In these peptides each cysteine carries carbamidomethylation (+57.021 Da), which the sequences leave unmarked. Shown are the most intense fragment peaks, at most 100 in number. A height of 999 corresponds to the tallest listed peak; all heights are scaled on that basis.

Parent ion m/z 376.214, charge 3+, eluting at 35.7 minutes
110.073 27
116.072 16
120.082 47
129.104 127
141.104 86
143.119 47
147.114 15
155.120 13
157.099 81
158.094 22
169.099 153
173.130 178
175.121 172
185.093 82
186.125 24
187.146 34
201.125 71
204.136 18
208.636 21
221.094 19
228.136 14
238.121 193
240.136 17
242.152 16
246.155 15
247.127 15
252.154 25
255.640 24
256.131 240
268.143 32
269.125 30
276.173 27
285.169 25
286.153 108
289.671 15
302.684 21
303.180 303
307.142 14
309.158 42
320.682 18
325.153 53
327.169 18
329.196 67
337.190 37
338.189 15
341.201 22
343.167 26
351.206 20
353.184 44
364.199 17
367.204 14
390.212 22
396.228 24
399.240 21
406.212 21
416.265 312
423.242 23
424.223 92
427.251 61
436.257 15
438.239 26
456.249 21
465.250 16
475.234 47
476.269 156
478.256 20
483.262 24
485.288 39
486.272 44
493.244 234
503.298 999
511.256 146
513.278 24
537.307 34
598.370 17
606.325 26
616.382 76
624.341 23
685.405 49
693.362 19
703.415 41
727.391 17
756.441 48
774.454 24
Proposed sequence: SPAPASLSLQR
P(correct): 0.99
Other candidates: nothing close
Modifications: none; Source protein: Astacin-like metalloendopeptidase (ASTL, Q6HA08); Position in protein: 301-311; Organism: Homo sapiens; Residues the ladder does not order: S1-P2
Fragment ions:
141.104,internal PA-CO
157.099,a2
158.094,y1-NH3
169.099,internal PA
173.130,internal SL-CO
175.121,y1
185.093,b2
201.125,internal SL
208.636,y3^2+
228.136,a3
238.121,b3-H2O
240.136,internal APA
242.152,internal LQ
252.154,y4^2+
256.131,b3
285.169,y2-H2O
286.153,y2-NH3
303.180,y2
327.169,internal APAS
337.190,internal PAPA
353.184,b4
396.228,a5
399.240,y3-NH3
406.212,b5-H2O
416.265,y3
424.223,b5
427.251,y8-H2O^2+
436.257,y8^2+
456.249,internal PASLS
483.262,a6
485.288,y4-H2O
486.272,y4-NH3
493.244,b6-H2O
503.298,y4
511.256,b6
537.307,internal PAPASL
598.370,y5-H2O
606.325,b7-H2O
616.382,y5
624.341,b7
685.405,y6-H2O
693.362,b8-H2O
703.415,y6
756.441,y7-H2O
774.454,y7

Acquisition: Species sampled: Homo sapiens. Proteins were subjected to digestion with trypsin. Fragmentation = HCD.